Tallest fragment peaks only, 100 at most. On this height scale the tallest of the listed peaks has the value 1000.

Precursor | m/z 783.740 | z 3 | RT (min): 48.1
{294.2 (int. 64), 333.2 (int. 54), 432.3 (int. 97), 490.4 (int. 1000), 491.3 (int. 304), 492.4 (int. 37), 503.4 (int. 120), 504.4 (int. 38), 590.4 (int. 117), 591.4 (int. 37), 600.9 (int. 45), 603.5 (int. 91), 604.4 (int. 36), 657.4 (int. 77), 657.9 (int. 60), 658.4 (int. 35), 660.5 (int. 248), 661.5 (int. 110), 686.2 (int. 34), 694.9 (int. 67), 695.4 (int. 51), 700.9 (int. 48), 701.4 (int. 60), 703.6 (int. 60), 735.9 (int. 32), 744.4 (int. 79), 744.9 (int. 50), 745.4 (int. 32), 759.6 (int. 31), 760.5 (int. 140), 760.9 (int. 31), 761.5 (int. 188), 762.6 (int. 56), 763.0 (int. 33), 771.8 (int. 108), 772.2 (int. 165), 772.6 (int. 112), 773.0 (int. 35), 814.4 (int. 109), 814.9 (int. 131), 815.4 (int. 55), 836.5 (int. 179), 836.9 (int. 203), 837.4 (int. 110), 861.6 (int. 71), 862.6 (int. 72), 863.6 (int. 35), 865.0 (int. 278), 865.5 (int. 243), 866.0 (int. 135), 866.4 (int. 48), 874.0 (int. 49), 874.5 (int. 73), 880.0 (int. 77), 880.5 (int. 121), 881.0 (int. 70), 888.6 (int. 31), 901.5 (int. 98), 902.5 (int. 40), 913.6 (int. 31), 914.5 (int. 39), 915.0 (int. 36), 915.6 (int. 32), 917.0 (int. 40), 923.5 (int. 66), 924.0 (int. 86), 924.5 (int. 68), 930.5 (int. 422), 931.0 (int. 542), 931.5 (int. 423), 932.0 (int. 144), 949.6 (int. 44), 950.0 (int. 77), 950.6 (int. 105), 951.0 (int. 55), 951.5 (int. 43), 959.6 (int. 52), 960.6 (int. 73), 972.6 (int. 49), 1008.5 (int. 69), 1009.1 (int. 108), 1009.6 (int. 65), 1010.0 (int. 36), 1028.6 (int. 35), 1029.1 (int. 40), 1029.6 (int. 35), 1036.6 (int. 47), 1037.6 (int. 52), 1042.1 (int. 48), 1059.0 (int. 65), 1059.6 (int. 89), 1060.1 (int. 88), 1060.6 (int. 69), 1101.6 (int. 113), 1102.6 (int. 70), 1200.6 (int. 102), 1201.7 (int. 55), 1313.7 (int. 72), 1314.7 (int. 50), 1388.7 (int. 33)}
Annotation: y2 +FK 294.2, y4 +PV 490.4, y5 +I 603.5, y6 +G 660.5, y7 +T 761.5, y8 +T 862.6, y9 +S 949.6, y10 +S 1036.6, y17²⁺ 888.6, y20²⁺ +VDE 1060.1, b8 901.5, b9 +A 972.6, b10 +E 1101.6, b11 +V 1200.6, b12 +I 1313.7, b18²⁺ 930.5, y9-H2O 931.5, y15-H2O²⁺ 772.6, b16-H2O²⁺ 836.5, b17-H2O²⁺ 865.0, a7 760.5, y4+i 491.3, y5+i 604.4, y6+i 661.5, y7+i 762.6, y8+i 863.6, b8+i 902.5, b10+i 1102.6, b11+i 1201.7, b12+i 1314.7
Proposed sequence: MVVDEDVIAEVISSTTGIPVFK
Match confidence: fairly confident, 90%
Mods: none
From protein: ATPase AAA-2 domain protein (Blon_0702, B7GPS6)
Taxon: Bifidobacterium longum

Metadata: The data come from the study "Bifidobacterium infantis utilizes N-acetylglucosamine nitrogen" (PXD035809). Organisms in this study: Bifidobacterium longum subsp. infantis and Bifidobacterium longum subsp. infantis ATCC 15697 = JCM 1222 = DSM 20088. Experimental condition: strain: ATCC 15697 (UMA 272); material: cells; medium: modified MRS with L-cysteine 0.03% only; time: mid-exponential phase. The peptides come from proteins digested with trypsin. Note that the instrument was Orbitrap Fusion. Fragment masses are of low resolution, good to about 0.5 m/z.